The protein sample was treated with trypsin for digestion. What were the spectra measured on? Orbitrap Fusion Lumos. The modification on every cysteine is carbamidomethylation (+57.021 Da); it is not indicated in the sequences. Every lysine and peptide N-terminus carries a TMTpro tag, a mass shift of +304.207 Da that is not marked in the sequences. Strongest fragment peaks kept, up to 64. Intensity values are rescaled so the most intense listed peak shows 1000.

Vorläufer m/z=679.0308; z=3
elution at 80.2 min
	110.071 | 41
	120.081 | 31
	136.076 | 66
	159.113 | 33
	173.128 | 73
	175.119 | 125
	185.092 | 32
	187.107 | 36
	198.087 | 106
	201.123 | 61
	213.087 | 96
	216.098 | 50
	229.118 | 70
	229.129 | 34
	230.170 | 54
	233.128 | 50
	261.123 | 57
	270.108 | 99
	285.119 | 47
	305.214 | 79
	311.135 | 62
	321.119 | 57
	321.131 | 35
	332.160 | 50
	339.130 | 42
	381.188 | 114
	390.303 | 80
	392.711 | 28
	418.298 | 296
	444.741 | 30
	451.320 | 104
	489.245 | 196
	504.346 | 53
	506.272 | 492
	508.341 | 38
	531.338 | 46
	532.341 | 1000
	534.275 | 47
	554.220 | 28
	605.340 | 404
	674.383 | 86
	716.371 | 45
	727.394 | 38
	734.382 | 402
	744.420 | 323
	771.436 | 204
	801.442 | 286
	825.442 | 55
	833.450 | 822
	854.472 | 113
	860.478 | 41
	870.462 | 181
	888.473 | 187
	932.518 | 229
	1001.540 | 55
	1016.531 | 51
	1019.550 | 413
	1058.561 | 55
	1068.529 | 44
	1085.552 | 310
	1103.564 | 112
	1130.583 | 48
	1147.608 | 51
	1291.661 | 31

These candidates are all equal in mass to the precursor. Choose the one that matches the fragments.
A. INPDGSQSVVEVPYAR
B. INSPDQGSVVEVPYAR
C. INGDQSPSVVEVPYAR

A, which is INPDGSQSVVEVPYAR.

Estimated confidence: confident, 99%
Peak identities: 532.341: b2, 833.450: y7, 506.272: y4, 1019.550: y9, 605.340: y5, 734.382: y6, 744.420: b4, 1085.552: b8-H2O, 418.298: b1, 801.442: b5, 932.518: y8, 489.245: y4-NH3, 888.473: b6, 870.462: b6-H2O, 175.119: y1, 1103.564: b8, 198.087: int. SQ-H2O, 270.108: int. PDG, 213.087: int. PD, 390.303: a1, 305.214: whole tag, 229.118: int. VE, 136.076: Imm-Y, 201.123: int. VE-CO, 261.123: int. PY, 1001.540: y9-H2O, 504.346: a2, 1016.531: b7, 1147.608: y10, 216.098: int. SQ, 233.128: int. PY-CO, 332.160: int. PYA, 1130.583: y10-NH3, 716.371: y6-H2O, 860.478: a6, 727.394: b4-NH3, 187.107: int. SV, 229.129: y2-NH3, 159.113: int. SV-CO, 185.092: int. PD-CO, 1291.661: y12